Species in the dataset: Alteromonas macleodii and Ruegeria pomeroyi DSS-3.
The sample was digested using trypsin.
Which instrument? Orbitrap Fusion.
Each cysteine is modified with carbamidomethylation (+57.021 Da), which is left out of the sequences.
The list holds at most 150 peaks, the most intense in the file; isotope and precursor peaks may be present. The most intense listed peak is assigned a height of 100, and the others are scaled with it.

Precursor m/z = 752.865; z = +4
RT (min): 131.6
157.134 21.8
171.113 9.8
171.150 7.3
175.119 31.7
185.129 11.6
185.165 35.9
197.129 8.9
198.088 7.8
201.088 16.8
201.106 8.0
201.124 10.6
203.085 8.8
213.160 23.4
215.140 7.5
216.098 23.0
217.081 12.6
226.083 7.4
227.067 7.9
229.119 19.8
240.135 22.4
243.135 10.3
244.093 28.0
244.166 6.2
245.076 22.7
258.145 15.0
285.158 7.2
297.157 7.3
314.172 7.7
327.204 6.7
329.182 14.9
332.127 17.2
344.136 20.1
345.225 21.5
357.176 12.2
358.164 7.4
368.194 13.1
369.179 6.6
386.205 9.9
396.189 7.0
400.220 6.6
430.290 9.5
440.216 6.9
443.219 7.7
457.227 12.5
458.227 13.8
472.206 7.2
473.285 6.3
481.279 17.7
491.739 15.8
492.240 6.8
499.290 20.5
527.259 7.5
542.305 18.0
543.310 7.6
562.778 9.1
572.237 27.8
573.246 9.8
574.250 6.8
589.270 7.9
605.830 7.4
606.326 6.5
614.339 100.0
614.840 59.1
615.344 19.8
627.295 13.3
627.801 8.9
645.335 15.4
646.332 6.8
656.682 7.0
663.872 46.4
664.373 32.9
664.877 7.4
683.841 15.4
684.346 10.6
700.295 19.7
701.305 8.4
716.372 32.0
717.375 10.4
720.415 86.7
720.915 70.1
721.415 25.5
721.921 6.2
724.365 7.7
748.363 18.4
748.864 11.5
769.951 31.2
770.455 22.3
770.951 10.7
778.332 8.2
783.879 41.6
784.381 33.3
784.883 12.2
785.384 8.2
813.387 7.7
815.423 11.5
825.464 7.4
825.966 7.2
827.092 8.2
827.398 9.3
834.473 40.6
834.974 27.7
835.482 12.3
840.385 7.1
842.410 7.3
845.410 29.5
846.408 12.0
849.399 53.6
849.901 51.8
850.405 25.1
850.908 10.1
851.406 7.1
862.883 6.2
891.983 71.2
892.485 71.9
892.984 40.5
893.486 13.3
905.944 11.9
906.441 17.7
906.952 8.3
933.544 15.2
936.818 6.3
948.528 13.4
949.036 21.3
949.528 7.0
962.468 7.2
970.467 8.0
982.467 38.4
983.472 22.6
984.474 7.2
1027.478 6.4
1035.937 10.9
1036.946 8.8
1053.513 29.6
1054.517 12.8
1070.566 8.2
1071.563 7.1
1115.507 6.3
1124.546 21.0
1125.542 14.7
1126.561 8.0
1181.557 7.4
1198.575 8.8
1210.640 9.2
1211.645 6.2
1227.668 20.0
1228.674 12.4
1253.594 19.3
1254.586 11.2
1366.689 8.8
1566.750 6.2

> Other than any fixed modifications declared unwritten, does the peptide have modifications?
No, none.

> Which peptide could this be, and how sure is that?
IVNTAPMDLDQIMAEIEAAHEAGQDVAR
Conf.: 0.99

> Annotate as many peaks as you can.
y1 (175.119); a2 (185.165); b2 (213.160); int AEI (314.172); b3 (327.204); int MAE (332.127); y3 (345.225); int LDQ (357.176); int VNTA (386.205); y4-NH3 (443.219); int DLDQ (472.206); b5-H2O (481.279); y9(2+) (491.739); y9(2+) isotope (492.240); b5 (499.290); y10(2+) (527.259); y11(2+) (562.778); int PMDLD (572.237); y12(2+) (627.295); y12(2+) isotope (627.801); y6 (645.335); y13(2+) (683.841); y13(2+) isotope (684.346); int PMDLDQ (700.295); int PMDLDQ isotope (701.305); y7 (716.372); y7 isotope (717.375); y14(2+) (748.363); y14(2+) isotope (748.864); y15(2+) (783.879); y15(2+) isotope (784.381); y15(2+) 2nd isotope (784.883); y15(2+) 3rd isotope (785.384); y8-H2O (827.398); y16-H2O(2+) (840.385); b8 (842.410); y8 (845.410); y8 isotope (846.408); y16(2+) (849.399); y16(2+) isotope (849.901); y16(2+) 2nd isotope (850.405); y16(2+) 3rd isotope (850.908); y17(2+) (905.944); y17(2+) isotope (906.441); y9 (982.467); y9 isotope (983.472); y9 2nd isotope (984.474); y19(2+) (1027.478); y10 (1053.513); y10 isotope (1054.517); y11 (1124.546); y11 isotope (1125.542); b11-NH3 (1181.557); b11 (1198.575); y12 (1253.594); y13 (1366.689); y15 (1566.750)
Probable second peptide in the scan: ASVAENGLEDQIDEVLVPTEEVIEVRR, 4+, precursor 753.14. Ions: b3 (258.145); b4 (329.182); y3 (430.290); b5 (458.227); y10 (1227.668)